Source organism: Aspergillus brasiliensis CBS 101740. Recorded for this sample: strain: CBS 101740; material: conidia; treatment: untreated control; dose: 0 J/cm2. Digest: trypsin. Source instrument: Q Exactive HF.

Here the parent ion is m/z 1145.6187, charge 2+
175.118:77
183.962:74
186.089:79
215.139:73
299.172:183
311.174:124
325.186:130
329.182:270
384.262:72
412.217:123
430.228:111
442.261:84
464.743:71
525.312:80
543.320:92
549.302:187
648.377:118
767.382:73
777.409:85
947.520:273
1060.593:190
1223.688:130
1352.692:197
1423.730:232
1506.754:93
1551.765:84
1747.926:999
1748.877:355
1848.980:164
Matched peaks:
- 215.139: int. LT
- 299.172: int. VQA
- 311.174: b3-H2O
- 325.186: int. PVQ
- 329.182: b3
- 430.228: int. SQLT
- 442.261: b4
- 525.312: b5-H2O
- 543.320: b5
- 549.302: y5
- 648.377: y6
- 777.409: y7
- 947.520: y9
- 1060.593: y10
- 1223.688: y11
- 1352.692: y12
- 1423.730: y13
- 1747.926: y16
- 1848.980: y17
Candidate peptides:
1) LSQLTPVQAEYLGLEVTGPFK | 99%
Mods: none
Chemical formula: C106H168N24O32
Theoretical neutral mass: 2289.2256 Da
Error: -1.2 ppm
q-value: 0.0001
Protein's organism: Aspergillus brasiliensis
Precursor neutral mass: 2289.223 Da
Residues the ladder does not order: L1-Q3, P6-Q8, G13-L14, T17-K21